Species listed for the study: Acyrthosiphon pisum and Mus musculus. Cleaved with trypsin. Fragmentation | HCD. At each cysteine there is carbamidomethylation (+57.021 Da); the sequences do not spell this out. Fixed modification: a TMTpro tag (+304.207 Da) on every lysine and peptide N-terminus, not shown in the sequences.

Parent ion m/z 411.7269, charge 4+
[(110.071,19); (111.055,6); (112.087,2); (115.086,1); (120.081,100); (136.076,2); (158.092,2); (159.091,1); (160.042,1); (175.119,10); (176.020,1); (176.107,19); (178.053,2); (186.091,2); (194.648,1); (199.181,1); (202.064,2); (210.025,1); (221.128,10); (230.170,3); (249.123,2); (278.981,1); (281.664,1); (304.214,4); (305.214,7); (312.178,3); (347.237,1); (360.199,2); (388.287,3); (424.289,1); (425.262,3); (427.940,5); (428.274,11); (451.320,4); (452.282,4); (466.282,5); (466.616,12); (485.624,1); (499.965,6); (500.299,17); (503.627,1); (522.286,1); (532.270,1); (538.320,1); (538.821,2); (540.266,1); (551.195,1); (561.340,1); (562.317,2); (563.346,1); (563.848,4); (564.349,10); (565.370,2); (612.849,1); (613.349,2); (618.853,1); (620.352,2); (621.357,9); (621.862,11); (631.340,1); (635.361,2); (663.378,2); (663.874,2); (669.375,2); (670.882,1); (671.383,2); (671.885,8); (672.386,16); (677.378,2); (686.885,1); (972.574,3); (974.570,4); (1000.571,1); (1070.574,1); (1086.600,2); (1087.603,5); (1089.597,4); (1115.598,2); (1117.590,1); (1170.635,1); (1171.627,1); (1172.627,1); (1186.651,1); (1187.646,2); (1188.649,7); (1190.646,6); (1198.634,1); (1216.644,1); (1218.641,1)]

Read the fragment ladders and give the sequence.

At charge 4+, a precursor m/z of 411.7269 gives a neutral mass of 1642.878 Da.

In the y series, reading runs from the C-terminus and begins at water plus a proton (19.018):
y1 175.119: +156.101 = R
y2 312.178: +137.059 = H
y3 425.262: +113.084 = L/I
y4 562.317: +137.055 = H
Whole peptide (MH+) minus the last y ion: 1081.57 = a stretch that the mass alone does not identify

Reading the b ions from the N-terminus, with a proton (1.007) as the start:
b1 452.282: +451.275 = F with the terminal +304.21
b2 565.370: +113.088 = L/I

The complement of y 562.317 lies 517.21 from b 565.370: a stretch that the mass alone does not identify

Together the steps give FL[gap 517.21]HLHR, with each open stretch written as its mass. L = Leu or Ile.

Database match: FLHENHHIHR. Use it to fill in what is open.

517.21 = HENH (calculated 517.203)
The whole peptide comes to 1642.877 Da, against 1642.878 measured.

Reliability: 98%
Assignments: 110.071 Imm-H, 112.087 Imm-R-NH3, 120.081 Imm-F, 158.092 y1-NH3, 175.119 y1, 281.664 y4^2+, 305.214 cleaved tag, 312.178 y2, 424.289 a1, 425.262 y3, 452.282 b1, 540.266 y8^2+, 562.317 y4, 565.370 b2